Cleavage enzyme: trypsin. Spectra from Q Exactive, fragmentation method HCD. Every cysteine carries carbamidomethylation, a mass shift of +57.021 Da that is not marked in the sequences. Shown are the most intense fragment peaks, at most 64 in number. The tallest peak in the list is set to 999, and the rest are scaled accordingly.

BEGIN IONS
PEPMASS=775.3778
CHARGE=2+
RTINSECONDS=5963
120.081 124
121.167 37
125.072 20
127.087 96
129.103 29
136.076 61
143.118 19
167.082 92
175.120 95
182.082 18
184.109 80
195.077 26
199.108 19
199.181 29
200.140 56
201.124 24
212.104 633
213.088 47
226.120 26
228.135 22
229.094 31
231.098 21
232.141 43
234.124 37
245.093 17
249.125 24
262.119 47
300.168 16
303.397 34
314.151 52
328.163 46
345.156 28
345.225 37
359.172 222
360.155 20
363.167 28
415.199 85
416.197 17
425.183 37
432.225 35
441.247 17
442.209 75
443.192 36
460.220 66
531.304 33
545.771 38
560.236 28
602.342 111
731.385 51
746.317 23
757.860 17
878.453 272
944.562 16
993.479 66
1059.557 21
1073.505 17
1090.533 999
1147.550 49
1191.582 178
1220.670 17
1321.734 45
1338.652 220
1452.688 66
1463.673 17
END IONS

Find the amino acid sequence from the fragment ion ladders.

At charge 2+, a precursor m/z of 775.3778 gives a neutral mass of 1548.741 Da.

Series: y; read from: C-terminus; start: water plus a proton (19.018):
y1 175.120: +156.102 = R
y2 232.141: +57.021 = G
y3 345.225: +113.084 = L/I
y4 531.304: +186.079 = W
y5 602.342: +71.038 = A
y6 731.385: +129.043 = E
y7 878.453: +147.068 = F
y8 993.479: +115.026 = D
y9 1090.533: +97.054 = P
y10 1191.582: +101.049 = T
y11 1338.652: +147.070 = F
y12 1452.688: +114.036 = N
What is left from the last y ion to MH+: 97.06 = P

The b series goes from the N-terminus, and its starting value is a proton (1.007):
b2 212.104: +211.097 = a mass that would fit N + P
b3 359.172: +147.068 = F
b4 460.220: +101.048 = T

Record: peptide PNFTPDFEAWLGR, matched; mass 1548.736 Da, calculated. The steps do not tell L from I, so the letters chosen there are not shown by the ladders.

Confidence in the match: 0.99
Labelled peaks: 120.081: immonium F, 175.120: y(1), 184.109: a(2), 195.077: b(2)-NH3, 199.108: internal TP, 212.104: b(2), 213.088: internal PD, 232.141: y(2), 234.124: internal NF-CO, 249.125: internal FT, 262.119: internal NF, 345.156: internal NFT-H2O, 345.225: y(3), 359.172: b(3), 360.155: internal PDF, 363.167: internal NFT, 432.225: a(4), 442.209: b(4)-H2O, 443.192: b(4)-NH3, 460.220: b(4), 531.304: y(4), 545.771: y(9) 2+, 560.236: internal PDFEA, 602.342: y(5), 731.385: y(6), 746.317: internal PDFEAW, 878.453: y(7), 993.479: y(8), 1073.505: y(9)-NH3, 1090.533: y(9), 1191.582: y(10), 1338.652: y(11), 1452.688: y(12)